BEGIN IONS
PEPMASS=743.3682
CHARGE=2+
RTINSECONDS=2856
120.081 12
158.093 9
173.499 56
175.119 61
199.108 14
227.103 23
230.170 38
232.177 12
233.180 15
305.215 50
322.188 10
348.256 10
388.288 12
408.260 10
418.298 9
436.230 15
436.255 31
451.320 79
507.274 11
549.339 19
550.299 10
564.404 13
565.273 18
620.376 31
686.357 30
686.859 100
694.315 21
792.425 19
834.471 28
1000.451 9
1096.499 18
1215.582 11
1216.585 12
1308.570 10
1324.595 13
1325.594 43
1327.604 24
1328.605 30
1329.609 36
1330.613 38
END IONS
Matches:
- (+304.21)-MNIEEENFR (99%)
Modified residues: a TMTpro tag on the N-terminus; Molecular formula: C57[13C]7H101N15[15N]2O21S; Calculated mass: 1484.7254 Da; Error: -2.4 ppm; Explained intensity: 26%; Bond coverage: 7 of 8; Neutral mass: 1484.722 Da; Stretches of unproven order: I3-E4
Explained peaks: imm(F) (120.081); y1-17 (158.093); y1 (175.119); intact tag (305.215); y2 (322.188); a1 (408.260); y3 (436.230); b1 (436.255); b2 (550.299); y4 (565.273); y5 (694.315); b4 (792.425)

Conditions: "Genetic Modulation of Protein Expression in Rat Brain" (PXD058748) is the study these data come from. The sample was sourced from Rattus norvegicus. The sample: material: whole brain. Proteolysis: trypsin. The fragmentation method was HCD, and the measurements were made on Orbitrap Fusion.